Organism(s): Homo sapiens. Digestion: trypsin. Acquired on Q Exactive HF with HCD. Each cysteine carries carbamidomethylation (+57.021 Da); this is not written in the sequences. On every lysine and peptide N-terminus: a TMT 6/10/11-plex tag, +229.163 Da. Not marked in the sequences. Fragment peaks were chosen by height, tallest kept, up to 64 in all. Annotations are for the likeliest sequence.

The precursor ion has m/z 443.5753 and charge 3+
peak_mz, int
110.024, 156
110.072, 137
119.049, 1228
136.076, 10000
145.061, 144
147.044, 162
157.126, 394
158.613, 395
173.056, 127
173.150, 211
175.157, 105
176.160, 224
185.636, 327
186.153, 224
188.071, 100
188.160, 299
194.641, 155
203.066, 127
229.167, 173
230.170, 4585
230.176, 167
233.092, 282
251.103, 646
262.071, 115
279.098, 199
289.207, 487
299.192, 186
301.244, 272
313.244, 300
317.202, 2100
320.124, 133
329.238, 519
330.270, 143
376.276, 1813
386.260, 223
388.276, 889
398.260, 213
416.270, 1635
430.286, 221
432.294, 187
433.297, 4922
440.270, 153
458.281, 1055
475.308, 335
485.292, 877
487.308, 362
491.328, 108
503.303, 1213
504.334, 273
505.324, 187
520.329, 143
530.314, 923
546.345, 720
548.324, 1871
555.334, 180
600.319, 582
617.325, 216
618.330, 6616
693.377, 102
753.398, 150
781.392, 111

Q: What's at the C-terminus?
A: Lysine, i.e. K.

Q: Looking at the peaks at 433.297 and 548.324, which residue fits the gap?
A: Observed 115.027, residue mass 115.027, matched to aspartate (D).

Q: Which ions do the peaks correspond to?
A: y1 = 376.28, y2 = 433.30, y3 = 548.32, b1 = 317.20, b2 = 416.27, b3 = 503.30, b4 = 618.33, b5 = 781.39, y3-H2O = 530.31, y4-H2O = 693.38, b2-H2O = 398.26, b3-H2O = 485.29, b4-H2O = 600.32, a1 = 289.21, a2 = 388.28, a3 = 475.31, a5 = 753.40, DG-CO internal = 145.06, DG internal = 173.06, SD internal = 203.07, DY-CO internal = 251.10, DY internal = 279.10, Y immonium = 136.08, intact tag = 230.17

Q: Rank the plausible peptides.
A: SVSDYDGK
Conf.: 0.99

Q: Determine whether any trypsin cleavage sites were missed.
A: There are none.

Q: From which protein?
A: Protein disulfide-isomerase (P4HB, P07237), residues 264 to 271.

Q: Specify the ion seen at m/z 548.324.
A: That peak, m/z 548.324, is y3: the last 3 residues (DGK), charge 1+.

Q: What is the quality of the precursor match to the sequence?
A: Calc. m/z 443.5748, error +1.1 ppm.